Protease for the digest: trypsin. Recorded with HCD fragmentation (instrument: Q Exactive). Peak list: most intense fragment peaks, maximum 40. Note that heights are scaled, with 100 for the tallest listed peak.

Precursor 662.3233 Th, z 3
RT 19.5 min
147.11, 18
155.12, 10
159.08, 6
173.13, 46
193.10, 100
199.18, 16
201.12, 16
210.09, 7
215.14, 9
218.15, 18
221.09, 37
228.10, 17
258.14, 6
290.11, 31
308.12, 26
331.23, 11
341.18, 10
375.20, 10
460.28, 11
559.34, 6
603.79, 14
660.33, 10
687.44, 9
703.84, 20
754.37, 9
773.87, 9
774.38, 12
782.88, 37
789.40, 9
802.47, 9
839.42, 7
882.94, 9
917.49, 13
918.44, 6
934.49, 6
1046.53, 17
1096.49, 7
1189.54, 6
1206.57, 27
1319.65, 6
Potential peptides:
* GYSIGTSLC(cam)EDDKVELAK	firm, 99%
Chemical formula: C84H137N21O32S
Mass error: +1.1 ppm
Explained intensity: 77%
Backbone bonds with an ion: 16 of 17
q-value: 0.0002
From protein: Phosphoglycerate kinase (pgk, A3DBQ0)
Protein positions: 234-251
Taxon: Acetivibrio thermocellus
Precursor neutral mass: 1983.948 Da
Matched peaks:
  147.11 y1
  218.15 y2
  331.23 y3
  460.28 y4
  559.34 y5
  687.44 y6
  802.47 y7
  917.49 y8
  1046.53 y9
  1206.57 y10
  603.79 y10++
  1319.65 y11
  660.33 y11++
  703.84 y12++
  754.37 y13++
  782.88 y14++
  839.42 y15++
  882.94 y16++
  221.09 b2
  308.12 b3
  201.12 y2-NH3
  1189.54 y10-NH3
  773.87 y14-H2O++
  290.11 b3-H2O
  193.10 a2
  159.08 internal-GT
  258.14 internal-SIG
  774.38 y14-H2O++ M+1